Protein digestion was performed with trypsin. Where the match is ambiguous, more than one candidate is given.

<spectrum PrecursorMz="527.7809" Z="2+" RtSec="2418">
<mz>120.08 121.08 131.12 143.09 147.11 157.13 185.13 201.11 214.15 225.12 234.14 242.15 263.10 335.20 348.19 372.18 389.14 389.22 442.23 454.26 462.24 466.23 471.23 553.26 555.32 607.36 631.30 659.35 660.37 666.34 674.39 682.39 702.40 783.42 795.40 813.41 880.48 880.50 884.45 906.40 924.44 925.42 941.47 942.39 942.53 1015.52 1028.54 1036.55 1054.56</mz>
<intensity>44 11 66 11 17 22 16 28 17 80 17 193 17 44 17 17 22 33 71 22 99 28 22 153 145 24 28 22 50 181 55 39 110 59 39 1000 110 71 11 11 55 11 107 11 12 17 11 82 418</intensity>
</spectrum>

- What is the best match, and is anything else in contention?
  IQFLSMSTK
Estimated probability: 0.99
Could also be: nothing close

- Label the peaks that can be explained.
  120.08 (Imm-F); 147.11 (y1); 214.15 (a2); 225.12 (b2-NH3); 242.15 (b2); 335.20 (y3); 348.19 (internal-FLS); 372.18 (b3-NH3); 389.22 (b3); 462.24 (y8-H2O(2+)); 466.23 (y4); 553.26 (y5); 666.34 (y6); 795.40 (y7-H2O); 813.41 (y7); 924.44 (y8-NH3); 941.47 (y8); 1054.56 (precursor)

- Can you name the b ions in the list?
  b2 and b3.

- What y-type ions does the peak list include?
  y1, y3, y4, y5, y6, y7 and y8.

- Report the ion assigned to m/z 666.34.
  Ion: y6. m/z: 666.34. Corresponds to the last 6 residues (LSMSTK), charge 1+.

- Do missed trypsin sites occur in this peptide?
  No missed cleavages.